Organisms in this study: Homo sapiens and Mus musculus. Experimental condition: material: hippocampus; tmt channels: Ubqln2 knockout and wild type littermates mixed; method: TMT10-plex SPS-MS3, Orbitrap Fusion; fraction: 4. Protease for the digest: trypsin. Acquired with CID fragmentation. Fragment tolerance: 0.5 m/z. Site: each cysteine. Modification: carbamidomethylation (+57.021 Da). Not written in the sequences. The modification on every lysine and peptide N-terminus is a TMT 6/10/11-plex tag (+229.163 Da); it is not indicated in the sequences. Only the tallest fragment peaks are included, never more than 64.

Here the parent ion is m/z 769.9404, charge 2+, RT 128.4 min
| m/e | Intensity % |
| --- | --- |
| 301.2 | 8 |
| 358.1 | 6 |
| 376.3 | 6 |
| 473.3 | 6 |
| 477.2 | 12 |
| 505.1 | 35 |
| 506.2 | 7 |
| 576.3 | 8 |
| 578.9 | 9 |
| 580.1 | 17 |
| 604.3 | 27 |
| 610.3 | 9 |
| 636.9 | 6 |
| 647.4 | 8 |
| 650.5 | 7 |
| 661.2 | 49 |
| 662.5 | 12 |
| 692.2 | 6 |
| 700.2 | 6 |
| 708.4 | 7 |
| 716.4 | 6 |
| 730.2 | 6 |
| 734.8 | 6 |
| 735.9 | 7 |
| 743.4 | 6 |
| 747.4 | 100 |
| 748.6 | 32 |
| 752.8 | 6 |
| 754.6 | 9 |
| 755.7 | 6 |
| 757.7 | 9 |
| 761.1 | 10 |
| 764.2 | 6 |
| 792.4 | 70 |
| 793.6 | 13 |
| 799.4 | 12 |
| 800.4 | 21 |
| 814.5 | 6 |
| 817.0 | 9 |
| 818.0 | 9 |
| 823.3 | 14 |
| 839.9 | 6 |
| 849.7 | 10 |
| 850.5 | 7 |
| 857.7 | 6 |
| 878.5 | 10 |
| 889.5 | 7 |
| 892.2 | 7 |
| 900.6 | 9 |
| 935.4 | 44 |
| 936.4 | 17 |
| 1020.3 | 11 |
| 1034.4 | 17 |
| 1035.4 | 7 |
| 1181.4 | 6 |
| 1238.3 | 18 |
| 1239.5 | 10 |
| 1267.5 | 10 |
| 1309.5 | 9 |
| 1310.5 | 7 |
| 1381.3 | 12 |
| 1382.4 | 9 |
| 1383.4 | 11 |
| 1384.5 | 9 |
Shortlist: {"AGFVGMPPPALPR": "99%"}
Calculated monoisotopic mass: 1537.8642 Da
Precursor error: +1.3 ppm
Explained intensity: 51%
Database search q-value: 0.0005
Species: Mus musculus
Observed mass: 1537.866 Da
Residues whose order the peaks leave open: P8-L11, P12-R13
Interpreted peaks: 301.2 = b1; 358.1 = b2; 477.2 = a3; 505.1 = b3; 506.2 = b3+i; 576.3 = a4; 604.3 = b4; 661.2 = b5; 747.4 = y7; 761.1 = prec-H2O^2; 792.4 = b6; 878.5 = y8; 889.5 = b7; 935.4 = y9; 936.4 = y9+i; 1034.4 = y10; 1035.4 = y10+i; 1267.5 = b11